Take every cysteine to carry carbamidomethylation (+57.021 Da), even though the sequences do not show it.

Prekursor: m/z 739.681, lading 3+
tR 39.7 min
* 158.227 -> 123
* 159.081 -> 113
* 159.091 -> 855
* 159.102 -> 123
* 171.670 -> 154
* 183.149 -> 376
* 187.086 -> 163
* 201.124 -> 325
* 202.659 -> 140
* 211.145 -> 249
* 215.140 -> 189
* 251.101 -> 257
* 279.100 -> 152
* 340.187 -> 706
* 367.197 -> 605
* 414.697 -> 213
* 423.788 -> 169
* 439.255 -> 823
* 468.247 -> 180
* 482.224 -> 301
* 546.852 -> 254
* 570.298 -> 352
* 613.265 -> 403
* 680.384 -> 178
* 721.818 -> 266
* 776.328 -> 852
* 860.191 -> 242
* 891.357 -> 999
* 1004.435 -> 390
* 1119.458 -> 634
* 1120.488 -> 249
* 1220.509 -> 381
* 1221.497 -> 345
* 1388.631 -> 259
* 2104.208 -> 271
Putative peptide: AGIPLEVMWTDIDYMDGYK (99%)
PTMs: none
Monoisotopic mass: 2216.0170 Da
Matched intensity: 64%
Cleavages seen: 8 of 18
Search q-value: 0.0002
Assigned peaks:
mz,ion
159.091,W immonium
183.149,internal IP-CO
211.145,internal IP
340.187,internal PLE
367.197,y3
439.255,internal PLEV
482.224,y4
570.298,internal PLEVM
613.265,y5
776.328,y6
891.357,y7
1004.435,y8
1119.458,y9
1220.509,y10

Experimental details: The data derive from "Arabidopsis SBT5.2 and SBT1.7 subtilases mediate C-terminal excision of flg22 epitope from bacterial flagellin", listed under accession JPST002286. Protein digestion was performed with trypsin. Instrument: Q Exactive (fragmentation by HCD).